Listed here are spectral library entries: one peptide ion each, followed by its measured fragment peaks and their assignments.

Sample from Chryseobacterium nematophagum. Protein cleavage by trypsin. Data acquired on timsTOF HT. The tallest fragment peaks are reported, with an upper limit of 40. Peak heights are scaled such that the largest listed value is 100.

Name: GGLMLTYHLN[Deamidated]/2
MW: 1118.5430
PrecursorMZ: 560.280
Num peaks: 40
263.101 17
283.170 18
322.185 100
338.179 18
384.183 31 y_3
414.209 17 int(YHL)
426.216 29
433.733 19
472.288 50
476.928 18
487.269 20
488.267 26
501.257 27
507.277 17
509.932 27
515.261 37 int(LTYH)
522.362 38
527.265 17
537.293 54
537.316 17
547.248 27 y_4
551.272 23 precursor-H2O++
553.332 30
578.832 21
580.301 29
605.988 24
637.290 18
648.298 98 y_5
684.308 26
705.848 25
714.885 34
714.908 27
748.426 18
761.376 83 y_6
849.434 34
878.571 19
892.420 29 y_7
904.443 28
959.484 18
1021.557 17
Probability: 95%

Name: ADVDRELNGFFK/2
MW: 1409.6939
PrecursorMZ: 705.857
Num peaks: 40
294.182 24 y_2
477.232 6
485.731 12 b_9++
498.273 7 y_4
505.785 8
536.763 7
540.242 6 b_5-NH3
612.808 7
670.326 6 y_11++
682.871 7
683.346 7
686.309 8 b_6
696.376 9
697.350 30 precursor-NH3++
726.399 7
765.376 7
799.395 17 b_7
799.405 14
854.441 5 y_7
903.471 7
913.434 18 b_8
931.473 6
958.474 8
970.452 27 b_9
970.475 16
1010.533 12 y_8
1089.526 10
1089.537 25 a_10
1089.542 18
1117.532 53 b_10
1207.637 13
1224.640 100 y_10
1236.590 9
1236.610 10
1264.578 8
1264.599 19 b_11
1265.587 9
1365.711 11
1395.736 6
1411.669 21
Probability: 99%